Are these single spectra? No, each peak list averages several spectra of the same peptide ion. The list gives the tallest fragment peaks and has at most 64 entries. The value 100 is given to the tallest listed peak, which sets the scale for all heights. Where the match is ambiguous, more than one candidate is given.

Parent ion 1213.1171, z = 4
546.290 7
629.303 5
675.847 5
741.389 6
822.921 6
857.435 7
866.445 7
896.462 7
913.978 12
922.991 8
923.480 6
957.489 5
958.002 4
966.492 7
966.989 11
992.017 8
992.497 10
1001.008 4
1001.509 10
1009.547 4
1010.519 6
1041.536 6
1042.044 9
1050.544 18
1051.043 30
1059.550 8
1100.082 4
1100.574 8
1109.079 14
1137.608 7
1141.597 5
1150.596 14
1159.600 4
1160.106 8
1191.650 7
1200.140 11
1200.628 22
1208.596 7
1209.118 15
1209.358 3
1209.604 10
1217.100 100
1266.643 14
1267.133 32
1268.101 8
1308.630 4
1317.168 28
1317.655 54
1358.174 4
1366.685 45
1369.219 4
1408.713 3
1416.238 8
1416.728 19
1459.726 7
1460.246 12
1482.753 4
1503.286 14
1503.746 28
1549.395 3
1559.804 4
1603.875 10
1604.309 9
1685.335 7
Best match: SGVHTFPAVLQSSGLYSLSSVVTVPSSSLGTQTYIC(cam)NVNHKPSNTK
Reliability: very likely
Competing matches: none
Modifications: carbamidomethylation on C36
Molecular formula: C212H338N58O70S
Theoretical neutral mass: 4848.4392 Da
Interpreted peaks:
  546.290 y(5)
  629.303 b(6)
  675.847 b(14)-H2O++
  741.389 b(15)++
  822.921 b(16)++
  857.435 b(17)-H2O++
  866.445 b(17)++
  896.462 b(9)
  913.978 b(18)-H2O++
  922.991 b(18)++
  923.480 b(18)++ M+1
  957.489 b(19)-H2O++
  958.002 b(19)-NH3++
  966.492 b(19)++
  966.989 b(19)++ M+1
  1001.008 b(20)-H2O++
  1001.509 b(20)-NH3++
  1009.547 b(10)
  1050.544 b(21)-H2O++
  1051.043 b(21)-NH3++
  1059.550 b(21)++
  1100.082 b(22)-H2O++
  1100.574 b(22)-NH3++
  1109.079 b(22)++
  1137.608 b(11)
  1150.596 b(23)-H2O++
  1159.600 b(23)++
  1160.106 b(23)++ M+1
  1200.140 b(24)-H2O++
  1200.628 b(24)-NH3++
  1208.596 p-H2O++++
  1209.118 b(24)++
  1209.604 b(24)++ M+1
  1217.100 y(22)++
  1266.643 y(23)++
  1267.133 y(23)++ M+1
  1308.630 y(24)-NH3++
  1317.168 y(24)++
  1317.655 y(24)++ M+1
  1358.174 y(25)-NH3++
  1366.685 y(25)++
  1416.238 y(26)++
  1416.728 y(26)++ M+1
  1459.726 y(27)++
  1460.246 y(27)++ M+1
  1503.286 y(28)++
  1559.804 y(29)++

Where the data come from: The spectra were recorded with HCD fragmentation.